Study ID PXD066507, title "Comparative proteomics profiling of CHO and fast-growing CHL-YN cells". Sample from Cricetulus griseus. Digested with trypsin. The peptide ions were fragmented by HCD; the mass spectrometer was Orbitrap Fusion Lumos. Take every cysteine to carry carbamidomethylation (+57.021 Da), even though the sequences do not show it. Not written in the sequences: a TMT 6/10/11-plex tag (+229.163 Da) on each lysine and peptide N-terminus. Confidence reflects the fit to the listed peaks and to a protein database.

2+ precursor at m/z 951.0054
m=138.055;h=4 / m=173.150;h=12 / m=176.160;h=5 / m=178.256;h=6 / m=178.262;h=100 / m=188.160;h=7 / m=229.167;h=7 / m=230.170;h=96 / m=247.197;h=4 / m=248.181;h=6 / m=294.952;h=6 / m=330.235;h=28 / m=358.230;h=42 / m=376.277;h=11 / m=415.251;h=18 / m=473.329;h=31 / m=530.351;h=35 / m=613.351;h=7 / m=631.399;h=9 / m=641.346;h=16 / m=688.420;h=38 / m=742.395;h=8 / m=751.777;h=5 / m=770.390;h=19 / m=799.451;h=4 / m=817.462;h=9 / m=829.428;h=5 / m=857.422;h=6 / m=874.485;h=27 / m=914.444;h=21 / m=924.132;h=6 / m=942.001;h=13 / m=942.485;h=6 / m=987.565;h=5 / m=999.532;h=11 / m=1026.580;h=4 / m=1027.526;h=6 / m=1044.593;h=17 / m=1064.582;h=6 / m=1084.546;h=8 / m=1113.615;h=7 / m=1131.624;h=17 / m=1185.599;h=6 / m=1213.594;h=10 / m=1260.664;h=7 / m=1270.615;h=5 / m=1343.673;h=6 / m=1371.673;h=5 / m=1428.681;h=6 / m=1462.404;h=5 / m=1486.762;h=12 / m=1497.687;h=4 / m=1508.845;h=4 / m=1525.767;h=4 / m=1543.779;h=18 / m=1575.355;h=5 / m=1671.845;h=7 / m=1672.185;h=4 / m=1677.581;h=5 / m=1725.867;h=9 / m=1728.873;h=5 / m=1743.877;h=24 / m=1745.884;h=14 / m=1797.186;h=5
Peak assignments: 376.277 (y1 +K) | 473.329 (y2 +P) | 530.351 (y3 +G) | 631.399 (y4 +T) | 688.420 (y5 +G) | 817.462 (y6 +E) | 874.485 (y7 +G) | 987.565 (y8 +L) | 1044.593 (y9 +G) | 1131.624 (y10 +S) | 1260.664 (y11 +E) | 1486.762 (y13 +PE) | 1543.779 (y14 +G) | 358.230 (b1 +Q) | 415.251 (b2 +G) | 641.346 (b4 +PE) | 770.390 (b5 +E) | 857.422 (b6 +S) | 914.444 (b7 +G) | 1027.526 (b8 +L) | 1084.546 (b9 +G) | 1213.594 (b10 +E) | 1270.615 (b11 +G) | 1371.673 (b12 +T) | 1428.681 (b13 +G) | 799.451 (y6-H2O) | 1026.580 (y9-H2O) | 1113.615 (y10-H2O) | 1525.767 (y14-H2O) | 330.235 (a1) | 613.351 (a4) | 742.395 (a5) | 829.428 (a6) | 999.532 (a8) | 1185.599 (a10) | 1343.673 (a12) | 942.001 (p-H2O²⁺) | 942.485 (p-NH3²⁺) | 230.170 (cleaved tag)
Proposed peptide: QGPEESGLGEGTGPK
Confidence: high, 99%
Also possible: -
Mods: only the fixed ones
Molecular formula: C75[13C]8H135N19[15N]2O29
Theoretical neutral mass: 1899.9944 Da
Precursor error: +1.0 ppm
Matched intensity: 70%
Bond coverage: 13 of 14
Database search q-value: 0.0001